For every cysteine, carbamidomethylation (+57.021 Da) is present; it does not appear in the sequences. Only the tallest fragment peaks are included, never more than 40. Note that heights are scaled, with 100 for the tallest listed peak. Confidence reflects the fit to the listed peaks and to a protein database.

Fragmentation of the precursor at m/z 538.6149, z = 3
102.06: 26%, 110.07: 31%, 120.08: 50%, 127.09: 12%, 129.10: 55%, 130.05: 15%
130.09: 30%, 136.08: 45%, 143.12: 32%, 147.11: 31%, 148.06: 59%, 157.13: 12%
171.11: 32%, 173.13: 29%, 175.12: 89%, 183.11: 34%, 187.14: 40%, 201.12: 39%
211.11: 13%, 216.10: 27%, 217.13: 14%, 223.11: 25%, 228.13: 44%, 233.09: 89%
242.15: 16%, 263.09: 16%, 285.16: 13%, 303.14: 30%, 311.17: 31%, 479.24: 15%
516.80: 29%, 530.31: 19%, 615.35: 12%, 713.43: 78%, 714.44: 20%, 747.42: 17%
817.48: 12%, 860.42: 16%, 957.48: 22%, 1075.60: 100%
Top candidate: LNTIGSAPSQDHVFK, probable
Chemical formula: C71H112N20O23; Calculated monoisotopic mass: 1612.8209 Da; Error: +1.2 ppm; Bond coverage: 5 of 14; From protein: Integrin alpha-D (Itgad, Q3V0T4); Position in protein: 309-323; Protein's organism: Mus musculus; Measured neutral mass: 1612.823 Da; Order not shown by the fragments: L1-N2, T3-A7, S9-D11, H12-F14
Interpreted peaks: 110.07 is imm H; 120.08 is imm F; 129.10 is y1-H2O; 130.09 is y1-NH3; 147.11 is y1; 211.11 is b2-NH3; 216.10 is int GSA; 228.13 is b2; 311.17 is b3-H2O; 479.24 is y8++; 530.31 is y4; 860.42 is y7; 957.48 is y8

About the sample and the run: The sample originates from Mus musculus. Digestion was done with trypsin. Run on Q Exactive HF.